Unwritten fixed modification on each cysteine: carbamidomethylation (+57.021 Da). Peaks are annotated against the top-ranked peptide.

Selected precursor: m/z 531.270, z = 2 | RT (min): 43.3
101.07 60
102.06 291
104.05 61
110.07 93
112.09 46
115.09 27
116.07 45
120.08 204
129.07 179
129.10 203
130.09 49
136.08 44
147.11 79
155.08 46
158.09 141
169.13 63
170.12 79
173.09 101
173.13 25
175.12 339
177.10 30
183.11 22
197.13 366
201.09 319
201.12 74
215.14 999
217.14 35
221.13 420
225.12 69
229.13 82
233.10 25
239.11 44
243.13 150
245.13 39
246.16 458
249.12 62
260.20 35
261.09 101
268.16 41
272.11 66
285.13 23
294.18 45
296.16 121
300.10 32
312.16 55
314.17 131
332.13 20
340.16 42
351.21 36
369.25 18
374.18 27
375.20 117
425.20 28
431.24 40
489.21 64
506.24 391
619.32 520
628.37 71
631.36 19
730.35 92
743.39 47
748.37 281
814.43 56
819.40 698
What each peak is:
| m/z | ion |
|---|---|
| 175.12 | y1 +R |
| 246.16 | y2 +A |
| 375.20 | y3 +E |
| 506.24 | y4 +M |
| 619.32 | y5 +I |
| 748.37 | y6 +E |
| 819.40 | y7 +A |
| 243.13 | b2 +EI |
| 314.17 | b3 +A |
| 158.09 | y1-NH3 |
| 229.13 | y2-NH3 |
| 489.21 | y4-NH3 |
| 730.35 | y6-H2O |
| 225.12 | b2-H2O |
| 296.16 | b3-H2O |
| 425.20 | b4-H2O |
| 102.06 | a1 |
| 215.14 | a2 |
| 173.09 | internal AE-CO |
| 201.09 | internal AE |
| 217.14 | internal IM-CO |
| 233.10 | internal ME-CO |
| 245.13 | internal IM |
| 261.09 | internal ME |
| 332.13 | internal MEA |
| 374.18 | internal EIM |
| 104.05 | imm M |
| 112.09 | imm R-NH3 |
Likeliest peptide: EIAEIMEAR [firm, 99%]
Molecular formula: C44H76N12O16S
Calculated monoisotopic mass: 1060.5223 Da
Share of listed intensity explained: 67%
Backbone bonds with an ion: 7 of 8
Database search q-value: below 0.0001
Protein: Cell division protein FtsA (ftsA, A0A0B7GTF3)
Precursor neutral mass: 1060.525 Da
Residues the ladder does not order: E1-I2

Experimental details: Sample details: material: cell pellet. Digested with trypsin. Acquisition was done on Q Exactive.